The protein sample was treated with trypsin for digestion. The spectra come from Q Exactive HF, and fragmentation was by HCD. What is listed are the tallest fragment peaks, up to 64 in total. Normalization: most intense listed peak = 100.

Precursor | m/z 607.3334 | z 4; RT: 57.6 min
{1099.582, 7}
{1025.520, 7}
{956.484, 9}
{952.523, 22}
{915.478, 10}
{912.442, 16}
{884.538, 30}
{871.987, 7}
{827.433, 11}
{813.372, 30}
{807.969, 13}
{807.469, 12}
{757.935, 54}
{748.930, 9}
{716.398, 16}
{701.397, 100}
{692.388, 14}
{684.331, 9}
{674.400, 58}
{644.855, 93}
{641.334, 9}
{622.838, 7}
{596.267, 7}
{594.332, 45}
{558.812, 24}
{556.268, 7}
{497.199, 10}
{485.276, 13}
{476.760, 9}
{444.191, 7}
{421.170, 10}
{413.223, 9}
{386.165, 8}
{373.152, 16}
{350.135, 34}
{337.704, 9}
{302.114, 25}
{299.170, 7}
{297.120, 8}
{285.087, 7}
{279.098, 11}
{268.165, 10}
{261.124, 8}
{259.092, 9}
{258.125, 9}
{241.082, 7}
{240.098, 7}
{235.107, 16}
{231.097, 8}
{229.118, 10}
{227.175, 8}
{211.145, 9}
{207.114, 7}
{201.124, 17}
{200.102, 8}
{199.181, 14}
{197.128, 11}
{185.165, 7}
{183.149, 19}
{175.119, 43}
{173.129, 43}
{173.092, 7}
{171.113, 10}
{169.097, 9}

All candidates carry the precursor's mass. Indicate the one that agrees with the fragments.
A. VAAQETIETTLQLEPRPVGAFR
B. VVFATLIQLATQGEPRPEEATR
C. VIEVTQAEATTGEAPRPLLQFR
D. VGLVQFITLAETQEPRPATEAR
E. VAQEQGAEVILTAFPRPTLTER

Chosen: E (VAQEQGAEVILTAFPRPTLTER). Looking at matched b and y ions, we get 3 for A, 1 for B, 2 for C, 1 for D and 17 for E.

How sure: 99%
Annotated peaks:
b2: 171.113
internal-TA: 173.092
y1: 175.119
internal-IL-28: 199.181
internal-AQ: 200.102
internal-IL: 227.175
internal-EV: 229.118
internal-TE: 231.097
b3: 299.170
internal-QEQ: 386.165
y8-17(2+): 476.760
y8(2+): 485.276
b5: 556.268
y9(2+): 558.812
y10(2+): 594.332
b6-17: 596.267
y11(2+): 644.855
b7: 684.331
y12-18(2+): 692.388
y12(2+): 701.397
y6: 716.398
y13-18(2+): 748.930
y13(2+): 757.935
y14(2+): 807.469
y14(2+) isotope: 807.969
b8: 813.372
y15(2+): 871.987
b9: 912.442
y8-17: 952.523
b10: 1025.520
y9-17: 1099.582
Likely interfering peptide: TVTDIDAFESVLDHTR, charge 3, m/z 606.97; its peaks: b2 201.124, y3 413.223, y5 641.334, y7 827.433, y8 956.484